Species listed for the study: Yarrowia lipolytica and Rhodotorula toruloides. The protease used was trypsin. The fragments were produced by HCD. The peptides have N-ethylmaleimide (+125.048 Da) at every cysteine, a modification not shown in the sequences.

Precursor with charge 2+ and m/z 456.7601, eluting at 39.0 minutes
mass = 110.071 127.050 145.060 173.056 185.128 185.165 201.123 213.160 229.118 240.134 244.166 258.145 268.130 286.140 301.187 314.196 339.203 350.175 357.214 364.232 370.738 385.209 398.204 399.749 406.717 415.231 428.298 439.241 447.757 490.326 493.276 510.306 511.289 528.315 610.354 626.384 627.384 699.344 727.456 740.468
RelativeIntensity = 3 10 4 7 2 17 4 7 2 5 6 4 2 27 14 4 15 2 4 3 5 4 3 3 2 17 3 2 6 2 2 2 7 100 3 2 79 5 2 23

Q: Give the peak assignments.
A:
a2	145.060
b2	173.056
internal-LV-28	185.165
internal-DL-28	201.123
internal-LV	213.160
internal-DL	229.118
y2	244.166
a3	258.145
b3-18	268.130
b3	286.140
y3	301.187
y6^2	314.196
a4	357.214
y7^2	370.738
b4	385.209
y4-17	398.204
y4	415.231
precursor-18^2	447.757
y5-17	511.289
y5	528.315
y6-17	610.354
y6	627.384
y7	740.468

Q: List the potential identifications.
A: GDLVLNGPK
Probability correct: 99%

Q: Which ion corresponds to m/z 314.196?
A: Peak at m/z 314.196, assigned y6^2: the last 6 residues (VLNGPK), charge 2+.

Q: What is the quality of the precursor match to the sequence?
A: Calc. m/z 456.7611, error -2.2 ppm.